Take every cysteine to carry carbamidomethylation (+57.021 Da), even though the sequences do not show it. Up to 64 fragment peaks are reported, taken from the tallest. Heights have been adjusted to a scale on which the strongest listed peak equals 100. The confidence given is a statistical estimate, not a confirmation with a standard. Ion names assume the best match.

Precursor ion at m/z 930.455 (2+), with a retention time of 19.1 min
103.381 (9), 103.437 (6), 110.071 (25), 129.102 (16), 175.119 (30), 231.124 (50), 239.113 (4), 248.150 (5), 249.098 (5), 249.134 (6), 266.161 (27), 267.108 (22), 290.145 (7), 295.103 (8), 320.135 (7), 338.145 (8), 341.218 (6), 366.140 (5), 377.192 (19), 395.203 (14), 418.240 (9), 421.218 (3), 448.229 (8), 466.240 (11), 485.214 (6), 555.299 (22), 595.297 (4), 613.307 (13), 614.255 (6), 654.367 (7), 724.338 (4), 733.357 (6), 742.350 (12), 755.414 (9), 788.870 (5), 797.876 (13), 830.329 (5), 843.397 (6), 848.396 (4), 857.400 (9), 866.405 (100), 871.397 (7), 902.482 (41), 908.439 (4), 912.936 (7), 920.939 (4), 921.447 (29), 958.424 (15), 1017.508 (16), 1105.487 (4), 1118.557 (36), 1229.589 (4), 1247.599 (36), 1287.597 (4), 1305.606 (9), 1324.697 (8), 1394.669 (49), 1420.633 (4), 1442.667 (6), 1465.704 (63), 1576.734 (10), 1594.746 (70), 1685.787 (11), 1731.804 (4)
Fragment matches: y14++ = 866.405, y13 = 1594.746, y12 = 1465.704, y11 = 1394.669, y7 = 902.482, y10 = 1247.599, y9 = 1118.557, y1 = 175.119, p-H2O++ = 921.447, b2 = 266.161, H immonium = 110.071, y4 = 555.299, HE internal = 267.108, b3-H2O = 377.192, y8 = 1017.508, b8 = 958.424, b3 = 395.203, y13++ = 797.876, b5 = 613.307, b6 = 742.350, b14 = 1685.787, b4 = 466.240, y13-H2O = 1576.734, y14-H2O++ = 857.400, y3 = 418.240, y6 = 755.414, b11 = 1305.606, b4-H2O = 448.229, HEA internal = 338.145, y2 = 290.145, HEA-H2O internal = 320.135, y5 = 654.367, HEAF internal = 485.214, b12 = 1442.667, y12++ = 733.357, b7 = 843.397, b2-NH3 = 249.134, b2-H2O = 248.150, y13-H2O++ = 788.870, HE-H2O internal = 249.098, HE-CO internal = 239.113, b5-H2O = 595.297, y14 = 1731.804, y10-H2O = 1229.589, b9 = 1105.487, b6-H2O = 724.338, b11-H2O = 1287.597
Candidate: KHEAFETDFTVHKDR
Match probability: 0.99
Modifications: none; Chemical formula: C82H122N24O26; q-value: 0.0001; Source protein: Spectrin alpha chain, non-erythrocytic 1 (SPTAN1, Q13813); Location: 1911-1925

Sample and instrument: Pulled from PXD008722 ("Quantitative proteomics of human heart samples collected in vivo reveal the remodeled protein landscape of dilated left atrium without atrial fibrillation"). Sample from Homo sapiens. The sample: material: right atrium biopsy; clinical group: mitral valve regurgitation; fraction: 2. Peptides were produced with trypsin as the protease. These are HCD spectra acquired on Q Exactive.